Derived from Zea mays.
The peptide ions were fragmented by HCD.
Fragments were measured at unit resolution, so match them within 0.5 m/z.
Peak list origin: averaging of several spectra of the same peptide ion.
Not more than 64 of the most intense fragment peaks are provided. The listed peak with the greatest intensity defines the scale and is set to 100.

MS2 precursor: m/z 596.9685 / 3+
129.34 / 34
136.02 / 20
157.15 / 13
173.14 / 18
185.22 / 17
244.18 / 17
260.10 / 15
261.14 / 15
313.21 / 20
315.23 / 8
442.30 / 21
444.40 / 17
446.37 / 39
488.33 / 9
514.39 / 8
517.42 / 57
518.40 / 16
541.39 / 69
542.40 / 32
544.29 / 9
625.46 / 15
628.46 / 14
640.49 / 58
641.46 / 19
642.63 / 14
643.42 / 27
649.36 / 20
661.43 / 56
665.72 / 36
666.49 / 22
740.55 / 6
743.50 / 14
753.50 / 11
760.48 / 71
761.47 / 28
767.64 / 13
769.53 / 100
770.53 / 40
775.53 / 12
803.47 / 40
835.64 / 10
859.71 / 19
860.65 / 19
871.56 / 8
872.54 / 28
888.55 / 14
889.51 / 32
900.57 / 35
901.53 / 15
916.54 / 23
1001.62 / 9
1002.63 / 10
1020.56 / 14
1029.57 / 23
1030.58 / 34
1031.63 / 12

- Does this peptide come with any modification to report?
  No.

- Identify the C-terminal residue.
  Arginine, i.e. R.

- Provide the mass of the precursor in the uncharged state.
  The calculation (m/z − 1.00728) × 3 returns 1787.884 Da.

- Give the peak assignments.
  y4 at 446.37; y5 +A at 517.42; y7 +NE at 760.48; y8 +E at 889.51; y9 +M at 1020.56; b4 at 442.30; b5 +V at 541.39; b6 +V at 640.49; b7 +E at 769.53; b8 +M at 900.57; b9 +E at 1029.57; y1-H2O at 157.15; y7-NH3 at 743.50; y8-H2O at 871.56; a1 at 129.34; a3 at 315.23; y8-NH3 or a8 at 872.54; y5 M+1 at 518.40; b5 M+1 at 542.40; b6 M+1 at 641.46; y7 M+1 at 761.47; b7 M+1 at 770.53; b8 M+1 at 901.53

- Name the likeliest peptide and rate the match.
  RGEVVVEMENEATAVR
Match confidence: 0.99
Other possibilities: none

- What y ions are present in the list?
  y4, y5, y7, y8 and y9.

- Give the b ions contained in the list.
  b4, b5, b6, b7, b8 and b9.

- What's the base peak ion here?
  Peak m/z 769.53 -> b7: the first 7 residues (RGEVVVE), charge 1+.

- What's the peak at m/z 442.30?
  Peak at m/z 442.30, assigned b4: the first 4 residues (RGEV), charge 1+.